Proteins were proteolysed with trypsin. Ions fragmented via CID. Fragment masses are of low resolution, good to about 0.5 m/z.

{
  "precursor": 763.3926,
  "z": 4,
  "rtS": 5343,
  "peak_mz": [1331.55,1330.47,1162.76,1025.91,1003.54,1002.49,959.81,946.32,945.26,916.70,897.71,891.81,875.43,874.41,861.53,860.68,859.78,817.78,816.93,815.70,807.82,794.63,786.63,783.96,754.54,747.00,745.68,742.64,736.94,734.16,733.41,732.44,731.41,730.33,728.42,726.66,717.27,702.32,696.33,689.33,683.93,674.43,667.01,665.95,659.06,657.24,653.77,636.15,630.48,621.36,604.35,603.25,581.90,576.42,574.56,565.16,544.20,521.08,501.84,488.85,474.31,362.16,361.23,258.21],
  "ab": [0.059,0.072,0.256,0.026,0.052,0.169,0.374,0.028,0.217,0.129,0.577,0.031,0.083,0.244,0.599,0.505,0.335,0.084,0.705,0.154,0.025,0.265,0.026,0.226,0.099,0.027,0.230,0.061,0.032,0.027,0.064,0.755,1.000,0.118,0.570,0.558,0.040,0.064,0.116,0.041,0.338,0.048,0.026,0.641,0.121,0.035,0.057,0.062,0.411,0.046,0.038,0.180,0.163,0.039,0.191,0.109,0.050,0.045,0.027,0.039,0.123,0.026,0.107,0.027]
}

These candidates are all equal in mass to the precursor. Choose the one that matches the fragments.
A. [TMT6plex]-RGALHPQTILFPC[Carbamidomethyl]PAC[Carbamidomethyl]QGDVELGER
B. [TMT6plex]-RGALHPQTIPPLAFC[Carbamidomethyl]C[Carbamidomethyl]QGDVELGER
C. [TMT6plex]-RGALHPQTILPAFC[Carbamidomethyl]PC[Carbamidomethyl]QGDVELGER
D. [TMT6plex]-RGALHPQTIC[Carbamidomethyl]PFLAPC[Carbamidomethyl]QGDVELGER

It is A, [TMT6plex]-RGALHPQTILFPC[Carbamidomethyl]PAC[Carbamidomethyl]QGDVELGER.

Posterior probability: 99%
Peak labels: 361.23 = y3; 362.16 = y3 iso1; 474.31 = y4; 501.84 = y9 2+; 574.56 = b13 3+; 581.90 = y10 2+; 603.25 = y5; 604.35 = y5 iso1; 630.48 = b15 3+; 659.06 = b10 2+; 665.95 = y12 2+; 683.93 = b16 3+; 702.32 = y6; 726.66 = b17 3+; 736.94 = y13-H2O 2+; 745.68 = y13 2+ or b18 3+; 783.96 = b19 3+; 794.63 = y14 2+; 816.93 = b20 3+; 859.78 = b21 3+; 860.68 = b13 2+; 861.53 = b6; 874.41 = y8; 875.43 = y8 iso1; 897.71 = b22 3+; 916.70 = b23 3+; 945.26 = b15 2+; 959.81 = b24 3+; 1002.49 = y9; 1003.54 = y9 iso1; 1330.47 = y12; 1331.55 = y12 iso1